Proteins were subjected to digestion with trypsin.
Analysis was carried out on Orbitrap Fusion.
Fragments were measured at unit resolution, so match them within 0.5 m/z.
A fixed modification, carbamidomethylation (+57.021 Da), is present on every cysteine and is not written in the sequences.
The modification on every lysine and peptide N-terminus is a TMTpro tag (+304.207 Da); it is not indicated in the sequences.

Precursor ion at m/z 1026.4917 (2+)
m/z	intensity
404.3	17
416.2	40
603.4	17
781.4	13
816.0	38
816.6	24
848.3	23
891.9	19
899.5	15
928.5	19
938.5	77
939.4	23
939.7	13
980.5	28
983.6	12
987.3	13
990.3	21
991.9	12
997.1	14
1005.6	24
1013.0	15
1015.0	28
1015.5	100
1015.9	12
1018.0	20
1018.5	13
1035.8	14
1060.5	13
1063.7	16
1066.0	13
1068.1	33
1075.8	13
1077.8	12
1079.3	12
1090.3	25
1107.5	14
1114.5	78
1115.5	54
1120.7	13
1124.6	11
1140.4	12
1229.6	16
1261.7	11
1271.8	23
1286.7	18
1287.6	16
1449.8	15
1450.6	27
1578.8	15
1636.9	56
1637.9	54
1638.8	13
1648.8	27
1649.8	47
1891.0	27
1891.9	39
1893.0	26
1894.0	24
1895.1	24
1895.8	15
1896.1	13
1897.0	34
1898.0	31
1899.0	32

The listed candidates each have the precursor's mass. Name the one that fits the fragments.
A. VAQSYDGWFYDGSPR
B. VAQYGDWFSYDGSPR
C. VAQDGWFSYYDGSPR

Choose B, VAQYGDWFSYDGSPR. How many b and y ions match? 6 for A, 14 for B and 6 for C.

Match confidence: almost certain, 99%
What each peak is:
y4: 416.2
y7: 781.4
y8: 928.5
y9: 1114.5
y10: 1229.6
y11: 1286.7
y12: 1449.8
y14: 1648.8
b1: 404.3
b3: 603.4
b6: 938.5
b7: 1124.6
b8: 1271.8
b11: 1636.9
y14-H2O(2+): 816.0
b6 isotope: 939.4
y9 isotope: 1115.5
y11 isotope: 1287.6
b11 isotope: 1637.9